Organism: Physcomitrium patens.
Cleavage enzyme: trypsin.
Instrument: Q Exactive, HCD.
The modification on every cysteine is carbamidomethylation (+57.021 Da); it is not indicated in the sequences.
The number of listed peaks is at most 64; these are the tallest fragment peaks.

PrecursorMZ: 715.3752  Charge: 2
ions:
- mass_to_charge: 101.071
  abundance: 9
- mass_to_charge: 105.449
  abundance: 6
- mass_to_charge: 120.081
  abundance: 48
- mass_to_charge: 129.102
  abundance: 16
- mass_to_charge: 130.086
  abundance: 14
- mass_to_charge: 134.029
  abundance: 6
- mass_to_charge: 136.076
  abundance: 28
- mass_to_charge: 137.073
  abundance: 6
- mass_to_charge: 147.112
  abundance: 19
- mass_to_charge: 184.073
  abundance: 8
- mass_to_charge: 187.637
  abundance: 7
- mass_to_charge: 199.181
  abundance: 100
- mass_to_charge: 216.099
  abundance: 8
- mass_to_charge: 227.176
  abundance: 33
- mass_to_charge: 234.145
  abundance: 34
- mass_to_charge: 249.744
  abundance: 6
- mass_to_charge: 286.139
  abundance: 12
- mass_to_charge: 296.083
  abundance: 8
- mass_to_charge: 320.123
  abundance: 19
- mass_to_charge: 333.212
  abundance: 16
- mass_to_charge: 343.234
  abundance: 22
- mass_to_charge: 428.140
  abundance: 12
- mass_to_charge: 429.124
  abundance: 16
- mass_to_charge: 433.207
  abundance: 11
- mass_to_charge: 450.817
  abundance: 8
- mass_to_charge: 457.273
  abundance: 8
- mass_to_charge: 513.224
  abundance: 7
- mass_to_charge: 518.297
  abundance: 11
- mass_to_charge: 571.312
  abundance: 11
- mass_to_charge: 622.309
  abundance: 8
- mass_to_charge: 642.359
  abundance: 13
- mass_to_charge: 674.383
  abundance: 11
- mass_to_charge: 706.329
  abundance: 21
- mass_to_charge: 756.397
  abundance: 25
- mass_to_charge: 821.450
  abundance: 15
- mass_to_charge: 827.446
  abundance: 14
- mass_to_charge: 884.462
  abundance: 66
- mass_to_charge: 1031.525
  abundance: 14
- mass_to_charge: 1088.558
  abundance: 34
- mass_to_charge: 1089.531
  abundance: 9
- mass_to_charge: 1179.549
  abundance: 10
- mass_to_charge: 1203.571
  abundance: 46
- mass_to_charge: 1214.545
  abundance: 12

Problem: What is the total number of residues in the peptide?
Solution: The peptide has 14 residues.

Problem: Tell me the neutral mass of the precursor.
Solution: In daltons, 1428.736, from (m/z − 1.00728) × 2.

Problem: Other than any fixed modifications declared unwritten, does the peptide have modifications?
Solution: No, none to report.

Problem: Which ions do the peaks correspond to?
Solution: 199.181 -> a2, 884.462 -> y9, 120.081 -> imm(F), 1203.571 -> y12, 1088.558 -> y11, 227.176 -> b2, 756.397 -> y7, 343.234 -> y3, 147.112 -> y1, 320.123 -> DGF internal, 129.102 -> y1-H2O, 130.086 -> y1-NH3, 1031.525 -> y10, 827.446 -> y8, 642.359 -> y6, 286.139 -> LDG internal, 433.207 -> LDGF internal, 571.312 -> y5, 457.273 -> y4

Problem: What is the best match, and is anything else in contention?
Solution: LLDGFGANANNPVK
Confidence: confident, 99%
Runners-up: n/a